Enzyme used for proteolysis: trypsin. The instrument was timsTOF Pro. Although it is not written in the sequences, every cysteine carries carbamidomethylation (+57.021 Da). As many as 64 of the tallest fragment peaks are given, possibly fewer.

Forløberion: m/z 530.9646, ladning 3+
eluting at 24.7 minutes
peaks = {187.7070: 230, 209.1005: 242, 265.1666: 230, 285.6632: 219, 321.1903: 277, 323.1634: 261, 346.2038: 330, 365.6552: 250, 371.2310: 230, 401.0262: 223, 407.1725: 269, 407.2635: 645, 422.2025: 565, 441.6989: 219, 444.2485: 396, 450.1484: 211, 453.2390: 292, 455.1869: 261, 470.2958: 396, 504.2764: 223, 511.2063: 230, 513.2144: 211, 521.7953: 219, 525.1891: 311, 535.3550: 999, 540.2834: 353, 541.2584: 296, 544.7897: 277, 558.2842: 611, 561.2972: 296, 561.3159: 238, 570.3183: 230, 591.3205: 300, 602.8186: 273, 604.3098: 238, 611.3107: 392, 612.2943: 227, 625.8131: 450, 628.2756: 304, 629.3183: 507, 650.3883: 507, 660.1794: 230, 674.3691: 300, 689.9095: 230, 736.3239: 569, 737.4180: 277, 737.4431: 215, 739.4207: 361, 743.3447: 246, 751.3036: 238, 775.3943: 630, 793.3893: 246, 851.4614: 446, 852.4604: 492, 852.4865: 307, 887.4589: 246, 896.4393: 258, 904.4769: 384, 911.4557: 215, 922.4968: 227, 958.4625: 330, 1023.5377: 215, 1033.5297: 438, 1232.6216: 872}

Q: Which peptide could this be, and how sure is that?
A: VLKEAQANSDKLFK - high, 99%

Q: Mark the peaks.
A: y4 535.3550, y11-H2O 1232.6216, y3 407.2635, y5 650.3883, y11²⁺ 625.8131, y7 851.4614, y9-NH3 1033.5297, b4 470.2958, y8-H2O 904.4769, y10²⁺ 561.2972, y8-NH3²⁺ 453.2390, y6 737.4180, internal-LKE 371.2310, y8 922.4968, internal-DKLF 504.2764

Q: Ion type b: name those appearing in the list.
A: b4.